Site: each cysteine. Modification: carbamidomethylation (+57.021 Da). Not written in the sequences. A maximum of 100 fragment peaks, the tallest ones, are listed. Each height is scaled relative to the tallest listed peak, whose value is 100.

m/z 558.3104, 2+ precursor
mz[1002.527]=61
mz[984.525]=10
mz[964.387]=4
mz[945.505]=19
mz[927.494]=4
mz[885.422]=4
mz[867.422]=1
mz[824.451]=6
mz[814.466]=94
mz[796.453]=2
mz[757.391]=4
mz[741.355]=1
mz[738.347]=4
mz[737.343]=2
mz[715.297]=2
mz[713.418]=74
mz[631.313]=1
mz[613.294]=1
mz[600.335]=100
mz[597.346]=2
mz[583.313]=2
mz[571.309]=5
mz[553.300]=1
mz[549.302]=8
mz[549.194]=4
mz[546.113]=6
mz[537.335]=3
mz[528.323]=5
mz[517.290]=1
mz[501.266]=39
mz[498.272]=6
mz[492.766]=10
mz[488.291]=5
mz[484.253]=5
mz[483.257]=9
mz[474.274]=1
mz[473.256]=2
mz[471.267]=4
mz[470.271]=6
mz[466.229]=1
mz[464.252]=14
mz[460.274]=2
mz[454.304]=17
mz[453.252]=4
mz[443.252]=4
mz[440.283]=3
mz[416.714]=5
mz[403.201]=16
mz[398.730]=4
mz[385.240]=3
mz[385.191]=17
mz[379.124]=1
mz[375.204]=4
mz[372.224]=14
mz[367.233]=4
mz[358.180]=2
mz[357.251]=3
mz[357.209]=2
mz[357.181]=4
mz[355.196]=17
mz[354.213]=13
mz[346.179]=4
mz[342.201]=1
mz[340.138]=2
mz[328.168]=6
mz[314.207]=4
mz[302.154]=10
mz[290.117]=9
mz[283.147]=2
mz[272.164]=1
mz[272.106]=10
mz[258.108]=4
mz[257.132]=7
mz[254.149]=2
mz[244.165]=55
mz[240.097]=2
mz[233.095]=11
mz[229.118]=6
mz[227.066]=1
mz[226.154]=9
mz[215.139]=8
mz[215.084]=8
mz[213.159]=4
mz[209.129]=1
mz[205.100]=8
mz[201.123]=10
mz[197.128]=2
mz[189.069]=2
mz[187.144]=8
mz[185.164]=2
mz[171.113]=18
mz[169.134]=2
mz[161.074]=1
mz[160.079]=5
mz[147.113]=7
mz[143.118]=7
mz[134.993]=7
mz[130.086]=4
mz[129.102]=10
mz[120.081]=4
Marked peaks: 147.113 -> y1, 244.165 -> y2, 372.224 -> y3, 501.266 -> y4, 600.335 -> y5, 713.418 -> y6, 357.209 -> y6++, 814.466 -> y7, 945.505 -> y8, 473.256 -> y8++, 1002.527 -> y9, 171.113 -> b2, 302.154 -> b3, 403.201 -> b4, 129.102 -> y1-H2O, 130.086 -> y1-NH3, 226.154 -> y2-H2O, 354.213 -> y3-H2O, 355.196 -> y3-NH3, 483.257 -> y4-H2O, 583.313 -> y5-NH3, 796.453 -> y7-H2O, 398.730 -> y7-H2O++, 927.494 -> y8-H2O, 464.252 -> y8-H2O++, 984.525 -> y9-H2O, 492.766 -> y9-H2O++, 385.191 -> b4-H2O, 498.272 -> b5-H2O, 597.346 -> b6-H2O, 143.118 -> a2, 375.204 -> a4, 549.302 -> precursor-H2O++, 161.074 -> internal GM-CO, 185.164 -> internal LV-CO, 187.144 -> internal TL-CO, 189.069 -> internal GM, 197.128 -> internal TL-H2O, 201.123 -> internal VE-CO, 205.100 -> internal MT-CO, 213.159 -> internal LV, 215.084 -> internal MT-H2O, 215.139 -> internal TL, 229.118 -> internal VE, 233.095 -> internal MT, 240.097 -> internal EQ-H2O, 258.108 -> internal EQ, 272.106 -> internal GMT-H2O, 290.117 -> internal GMT, 314.207 -> internal TLV, 328.168 -> internal MTL-H2O, 342.201 -> internal LVE, 346.179 -> internal MTL, 443.252 -> internal TLVE
What it could be:
1. LGMTLVEQPK: secure
Elemental formula: C49H86N12O15S; Monoisotopic mass: 1114.6056 Da; Error: +0.6 ppm; Matched intensity: 83%; Backbone bonds with an ion: 9 of 9; From protein: Low density lipoprotein receptor adapter protein 1 (LDLRAP1, Q5SW96); Stretches of unproven order: none

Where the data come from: Species sampled: Homo sapiens. Acquired with HCD fragmentation.